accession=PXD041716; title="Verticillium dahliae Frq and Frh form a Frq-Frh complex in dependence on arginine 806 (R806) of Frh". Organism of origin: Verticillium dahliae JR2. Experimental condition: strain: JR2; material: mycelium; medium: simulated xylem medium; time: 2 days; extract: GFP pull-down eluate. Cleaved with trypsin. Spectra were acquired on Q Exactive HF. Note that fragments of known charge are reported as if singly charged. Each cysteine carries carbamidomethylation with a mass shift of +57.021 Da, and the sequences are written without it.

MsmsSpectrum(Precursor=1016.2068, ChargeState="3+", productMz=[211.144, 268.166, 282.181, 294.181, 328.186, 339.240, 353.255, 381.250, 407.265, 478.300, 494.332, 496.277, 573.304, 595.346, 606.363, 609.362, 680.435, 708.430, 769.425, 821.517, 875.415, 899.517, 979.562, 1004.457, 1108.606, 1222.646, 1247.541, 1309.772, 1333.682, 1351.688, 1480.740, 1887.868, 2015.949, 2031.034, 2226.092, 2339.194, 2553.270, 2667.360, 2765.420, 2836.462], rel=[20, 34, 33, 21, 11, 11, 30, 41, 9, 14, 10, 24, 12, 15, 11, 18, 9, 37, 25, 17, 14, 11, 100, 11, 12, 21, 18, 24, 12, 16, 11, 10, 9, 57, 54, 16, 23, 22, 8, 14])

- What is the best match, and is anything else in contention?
  LPAVLDVLPLKEDYEENEPIYQAIFK, confident, 99%

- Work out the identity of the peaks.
  979.56: y8
2226.09: y18
381.25: b4
708.43: b7
268.17: int. PAV
282.18: b3
353.26: a4
769.43: y6
496.28: int. PAVLD
2553.27: y21
294.18: y2
1222.65: y10
211.14: b2
609.36: b6
821.52: b8
1351.69: y11
2339.19: y19
595.35: int. PAVLDV
2836.46: y24
478.30: y4
573.30: int. PIYQA
1333.68: y22(2+)
1108.61: y9
1480.74: y12
328.19: int. VLD
606.36: y5
339.24: int. PLK
1887.87: y15
494.33: b5
2015.95: y16
680.44: a7
407.27: y3
2765.42: y23

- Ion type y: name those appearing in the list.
  y2, y3, y4, y5, y6, y8, y9, y10, y11, y12, y15, y16, y18, y19, y21, y22, y23 and y24.

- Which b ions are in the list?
  b2, b3, b4, b5, b6, b7 and b8.

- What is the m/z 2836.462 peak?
  Ion: y24. m/z: 2836.462. Corresponds to the last 24 residues (AVLDVLPLKEDYEENEPIYQAIFK), charge 1+.

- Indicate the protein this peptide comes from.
  Importin N-terminal domain-containing protein (VDGE_05382, A0A444RU04), residues 1005 to 1030 (other genes whose proteins hold it: 1).